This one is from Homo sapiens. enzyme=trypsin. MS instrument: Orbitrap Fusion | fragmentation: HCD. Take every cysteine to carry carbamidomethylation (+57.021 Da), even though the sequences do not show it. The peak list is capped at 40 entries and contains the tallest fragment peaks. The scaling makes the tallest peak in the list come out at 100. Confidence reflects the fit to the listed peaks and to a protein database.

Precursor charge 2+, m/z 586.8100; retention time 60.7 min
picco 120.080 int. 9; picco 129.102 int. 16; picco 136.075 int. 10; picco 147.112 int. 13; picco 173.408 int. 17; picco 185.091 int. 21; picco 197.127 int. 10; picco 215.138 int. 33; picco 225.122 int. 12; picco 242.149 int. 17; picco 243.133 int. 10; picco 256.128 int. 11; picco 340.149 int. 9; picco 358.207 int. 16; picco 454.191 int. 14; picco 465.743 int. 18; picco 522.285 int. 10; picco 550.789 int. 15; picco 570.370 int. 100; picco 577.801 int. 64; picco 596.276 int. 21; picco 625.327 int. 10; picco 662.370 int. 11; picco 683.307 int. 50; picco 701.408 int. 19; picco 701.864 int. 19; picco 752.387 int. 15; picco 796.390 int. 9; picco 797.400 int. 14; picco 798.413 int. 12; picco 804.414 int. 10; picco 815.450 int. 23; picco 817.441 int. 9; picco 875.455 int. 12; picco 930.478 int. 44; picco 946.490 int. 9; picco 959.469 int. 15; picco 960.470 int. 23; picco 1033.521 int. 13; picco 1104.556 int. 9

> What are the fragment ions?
[(129.102, "y1-H2O+"), (147.112, "y1+"), (215.138, "a2+"), (225.122, "b2-H2O+"), (243.133, "b2+"), (340.149, "b3-H2O+"), (454.191, "b4-H2O+"), (465.743, "y8++"), (522.285, "y9++"), (570.370, "y5+"), (577.801, "precursor-H2O++"), (701.408, "y6+"), (815.450, "y7+"), (930.478, "y8+")]

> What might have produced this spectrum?
ELDNMPLRGK
Estimated confidence: 0.99
Other candidates: nothing close

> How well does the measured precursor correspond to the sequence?
Calculation gives m/z 586.8082, hence an error of +3.0 ppm.

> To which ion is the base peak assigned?
Ion y5+ is the peak at m/z 570.370: the last 5 residues (PLRGK), charge 1+.